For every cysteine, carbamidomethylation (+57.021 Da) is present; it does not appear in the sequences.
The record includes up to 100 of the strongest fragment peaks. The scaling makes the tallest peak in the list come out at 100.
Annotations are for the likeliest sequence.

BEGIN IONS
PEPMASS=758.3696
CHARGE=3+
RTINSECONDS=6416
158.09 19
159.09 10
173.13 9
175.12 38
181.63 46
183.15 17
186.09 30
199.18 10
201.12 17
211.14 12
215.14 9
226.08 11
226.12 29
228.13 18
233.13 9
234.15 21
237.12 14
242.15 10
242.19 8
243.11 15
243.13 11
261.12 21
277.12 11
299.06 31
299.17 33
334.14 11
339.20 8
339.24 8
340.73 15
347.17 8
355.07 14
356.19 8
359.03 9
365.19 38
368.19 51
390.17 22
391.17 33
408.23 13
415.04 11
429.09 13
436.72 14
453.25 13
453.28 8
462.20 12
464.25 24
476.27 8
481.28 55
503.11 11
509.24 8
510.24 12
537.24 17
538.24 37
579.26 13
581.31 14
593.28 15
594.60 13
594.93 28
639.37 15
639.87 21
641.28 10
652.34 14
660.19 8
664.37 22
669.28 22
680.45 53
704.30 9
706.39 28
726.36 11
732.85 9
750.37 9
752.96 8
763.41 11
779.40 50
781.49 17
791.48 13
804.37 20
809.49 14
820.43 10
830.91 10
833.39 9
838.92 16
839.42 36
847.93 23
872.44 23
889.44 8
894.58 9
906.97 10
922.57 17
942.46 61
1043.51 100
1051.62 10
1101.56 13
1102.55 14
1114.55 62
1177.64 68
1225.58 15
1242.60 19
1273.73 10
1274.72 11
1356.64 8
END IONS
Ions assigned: 234.15 -> y2 | 365.19 -> y3 | 464.25 -> y4 | 664.37 -> y6 | 779.40 -> y7 | 942.46 -> y8 | 1043.51 -> y9 | 1114.55 -> y10 | 1242.60 -> y11 | 1356.64 -> y12 | 847.93 -> y15^2+ | 186.09 -> b2 | 299.17 -> b3 | 579.26 -> b5 | 804.37 -> b7 | 1225.58 -> y11-NH3 | 726.36 -> y13-H2O^2+ | 838.92 -> y15-H2O^2+ | 839.42 -> y15-NH3^2+ | 368.19 -> b4-H3PO4 | 481.28 -> b5-H3PO4 | 706.39 -> b7-H3PO4 | 158.09 -> a2 | 339.20 -> LPQ internal | 356.19 -> QLN internal | 453.25 -> PQLN internal | 581.31 -> PQLNQ internal | 652.34 -> PQLNQA internal
Sequence: NAIS(ph)LPQLNQATYDSLVMSK
Confidence: very strong, 99%
PTMs: phosphorylation on S4
Chemical formula: C95H158N25O35PS
Theoretical neutral mass: 2272.0810 Da
Precursor mass error: +2.6 ppm
Intensity explained: 42%
Backbone bonds with an ion: 14 of 19
Measured neutral mass: 2272.087 Da
Order not shown by the fragments: N1-A2, S4-L5, P6-Q7, S15-L16, S19-K20

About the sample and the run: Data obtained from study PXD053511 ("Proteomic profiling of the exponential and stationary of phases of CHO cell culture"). This sample is of Cricetulus griseus origin. Conditions of this sample: strain: CHO-K1GS (non-antibody producing); material: cell pellet; medium: CD FortiCHO with 4 mM L-glutamine; treatment: cycloheximide before harvest; dose: 100 µg/ml for 5 min; time: 96 h (exponential phase). Proteins were subjected to digestion with trypsin. Fragmentation was carried out by HCD, with Orbitrap Eclipse as the instrument.